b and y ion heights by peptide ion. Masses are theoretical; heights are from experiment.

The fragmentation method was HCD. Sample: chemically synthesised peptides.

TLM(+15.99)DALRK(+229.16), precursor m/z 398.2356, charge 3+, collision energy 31
215.139[10] b2,
266.692[6] y2²⁺,
323.234[3] y3²⁺,
358.753[48] y4²⁺,
376.276[34] y1,
416.266[32] y5²⁺,
489.784[100] y6²⁺,
546.326[23] y7²⁺

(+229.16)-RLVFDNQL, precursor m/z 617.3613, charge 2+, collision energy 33
132.102[3] y1,
260.160[3] y2,
373.250[4] b4²⁺,
374.203[2] y3,
386.271[5] b1,
430.763[100] b5²⁺,
487.785[15] b6²⁺,
499.355[1] b2,
551.814[47] b7²⁺,
598.424[4] b3,
745.492[2] b4,
860.519[8] b5,
974.562[6] b6,
1102.621[2] b7

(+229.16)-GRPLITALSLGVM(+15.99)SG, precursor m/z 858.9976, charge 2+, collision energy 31
163.071[3] y2,
310.107[31] y3,
409.175[3] y4,
443.293[4] b2,
466.197[4] y5,
526.345[14] b8²⁺,
569.861[24] b9²⁺,
579.281[3] y6,
626.403[23] b10²⁺,
654.914[100] b11²⁺,
666.313[4] y7,
704.448[87] b12²⁺,
766.514[7] b5,
777.966[53] b13²⁺,
779.397[3] y8,
821.482[21] b14²⁺,
867.561[3] b6,
938.598[5] b7,
1051.682[18] b8,
1138.715[14] b9,
1251.799[14] b10,
1308.820[16] b11,
1407.889[17] b12

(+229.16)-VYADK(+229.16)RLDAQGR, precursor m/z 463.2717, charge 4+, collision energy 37
175.119[8] y1,
232.140[3] y2,
329.239[13] b1,
360.199[4] y3,
391.574[100] y8³⁺,
397.913[4] b6³⁺,
408.228[1] y7²⁺,
429.916[1] y9³⁺,
431.236[32] y4,
473.950[19] b8³⁺,
492.302[11] b2,
497.629[2] b9³⁺,
507.949[4] y11³⁺,
518.316[5] b5²⁺,
540.315[3] b10³⁺,
546.263[12] y5,
559.323[5] b11³⁺,
563.339[7] b3,
586.857[2] y8²⁺,
659.347[7] y6,
678.366[48] b4,
761.420[3] y11²⁺

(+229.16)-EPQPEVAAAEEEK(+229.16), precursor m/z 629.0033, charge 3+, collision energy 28
317.684[3] y3²⁺,
359.213[8] b1,
376.276[64] y1,
417.724[4] y5²⁺,
453.243[4] y6²⁺,
488.761[3] y7²⁺,
505.318[75] y2,
584.324[100] b3,
634.361[92] y3,
651.343[4] y10²⁺,
763.404[81] y4,
810.419[62] b5,
834.441[61] y5,
905.478[28] y6,
909.488[26] b6,
976.515[21] y7,
980.525[21] b7,
1051.562[17] b8,
1075.583[4] y8,
1122.599[8] b9

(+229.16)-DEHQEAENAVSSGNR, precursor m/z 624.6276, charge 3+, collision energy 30
175.119[3] y1,
306.153[9] b3²⁺,
345.197[12] b1,
346.183[6] y3,
370.182[59] b4²⁺,
433.215[14] y4,
434.704[100] b5²⁺,
470.222[69] b6²⁺,
474.240[11] b2,
520.247[70] y5,
534.743[64] b7²⁺,
591.765[71] b8²⁺,
611.299[52] b3,
627.283[94] b9²⁺,
631.292[3] y12²⁺,
676.818[12] b10²⁺,
690.353[30] y7,
720.334[3] b11²⁺,
739.357[7] b4,
764.343[2] y14²⁺,
804.396[37] y8,
868.400[5] b5,
933.438[21] y9,
939.437[3] b6,
1004.476[21] y10,
1068.479[2] b7,
1133.518[12] y11

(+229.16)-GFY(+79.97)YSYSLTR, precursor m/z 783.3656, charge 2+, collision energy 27
175.119[100] y1,
276.167[61] y2,
287.192[49] b1,
389.251[36] y3,
434.260[33] b2,
476.283[56] y4,
639.346[19] y5,
726.378[21] y6,
927.385[23] b5,
1090.448[47] b6,
1177.480[29] b7,
1279.539[40] y9,
1391.612[30] b9

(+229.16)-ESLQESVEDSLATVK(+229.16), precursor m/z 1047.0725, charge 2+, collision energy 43
359.213[80] b1,
376.276[100] y1,
446.245[87] b2,
475.344[43] y2,
559.329[53] b3,
576.392[45] y3,
647.429[30] y4,
687.387[51] b4,
760.513[9] y5,
816.430[44] b5,
847.545[22] y6,
903.462[36] b6,
1002.531[13] b7,
1091.615[6] y8,
1131.573[7] b8,
1246.600[19] b9,
1333.632[10] b10

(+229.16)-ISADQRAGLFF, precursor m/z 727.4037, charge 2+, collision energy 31
166.086[1] y1,
313.155[8] y2,
343.254[18] b1,
430.286[5] b2,
450.759[8] b6²⁺,
486.277[2] b7²⁺,
501.323[3] b3,
514.788[2] b8²⁺,
571.330[8] b9²⁺,
616.350[100] b4,
644.864[17] b10²⁺,
710.398[2] y6,
744.409[2] b5,
838.457[89] y7,
953.484[3] y8,
1024.521[3] y9,
1111.553[26] y10,
1141.653[1] b9

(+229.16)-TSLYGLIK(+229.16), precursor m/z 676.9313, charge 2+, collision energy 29
331.218[48] b1,
376.276[100] y1,
418.250[39] b2,
489.360[42] y2,
531.334[66] b3,
602.444[7] y3,
659.465[90] y4,
694.397[72] b4,
751.419[30] b5,
822.529[87] y5,
864.503[53] b6,
935.613[29] y6,
977.587[76] b7,
1022.645[63] y7

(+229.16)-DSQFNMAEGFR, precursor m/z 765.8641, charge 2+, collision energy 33
175.119[66] y1,
345.197[84] b1,
379.209[89] y3,
432.229[20] b2,
508.251[5] y4,
560.288[42] b3,
707.356[35] b4,
710.329[10] y6,
821.399[68] b5,
824.372[24] y7,
952.440[43] b6,
971.440[35] y8,
1023.477[40] b7,
1099.499[22] y9,
1152.519[57] b8,
1186.531[100] y10,
1209.541[32] b9